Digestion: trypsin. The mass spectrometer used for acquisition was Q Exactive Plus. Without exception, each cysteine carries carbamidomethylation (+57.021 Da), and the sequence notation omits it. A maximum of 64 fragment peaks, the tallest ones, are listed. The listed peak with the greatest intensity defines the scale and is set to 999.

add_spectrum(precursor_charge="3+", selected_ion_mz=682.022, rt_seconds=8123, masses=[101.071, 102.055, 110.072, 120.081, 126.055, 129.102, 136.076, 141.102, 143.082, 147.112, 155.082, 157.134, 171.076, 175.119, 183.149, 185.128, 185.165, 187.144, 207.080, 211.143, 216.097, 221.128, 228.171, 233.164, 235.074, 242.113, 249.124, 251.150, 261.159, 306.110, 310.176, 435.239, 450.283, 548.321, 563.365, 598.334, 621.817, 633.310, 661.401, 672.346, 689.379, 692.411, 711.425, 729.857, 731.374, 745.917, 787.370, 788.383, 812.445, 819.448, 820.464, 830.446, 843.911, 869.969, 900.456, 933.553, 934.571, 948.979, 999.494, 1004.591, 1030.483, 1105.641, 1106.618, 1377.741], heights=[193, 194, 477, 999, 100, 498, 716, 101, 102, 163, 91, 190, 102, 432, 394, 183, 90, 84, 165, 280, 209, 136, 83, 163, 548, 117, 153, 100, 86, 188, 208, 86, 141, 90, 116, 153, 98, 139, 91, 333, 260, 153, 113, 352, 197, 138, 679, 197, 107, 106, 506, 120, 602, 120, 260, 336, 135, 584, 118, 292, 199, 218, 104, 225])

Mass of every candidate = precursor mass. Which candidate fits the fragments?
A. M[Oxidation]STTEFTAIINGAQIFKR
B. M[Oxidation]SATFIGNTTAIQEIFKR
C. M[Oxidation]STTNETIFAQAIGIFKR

Answer: B
Matching the b and y ions to the spectrum gives 4 for A, 15 for B and 4 for C.

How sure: 85%
Close rivals: MSSTFIGNTTAIQELFKR (10%)
What each peak is (first sequence): 101.071 (Imm-Q) | 102.055 (Imm-E) | 120.081 (Imm-F) | 171.076 (b(2)-CH4SO) | 175.119 (y(1)) | 207.080 (a(2)) | 235.074 (b(2)) | 242.113 (b(3)-CH4SO) | 306.110 (b(3)) | 450.283 (y(3)) | 563.365 (y(4)) | 689.379 (y(12)++) | 692.411 (y(5)) | 745.917 (y(13)++) | 819.448 (y(14)++) | 820.464 (y(6)) | 869.969 (y(15)++) | 933.553 (y(7)) | 1004.591 (y(8)) | 1105.641 (y(9)) | 1377.741 (y(12))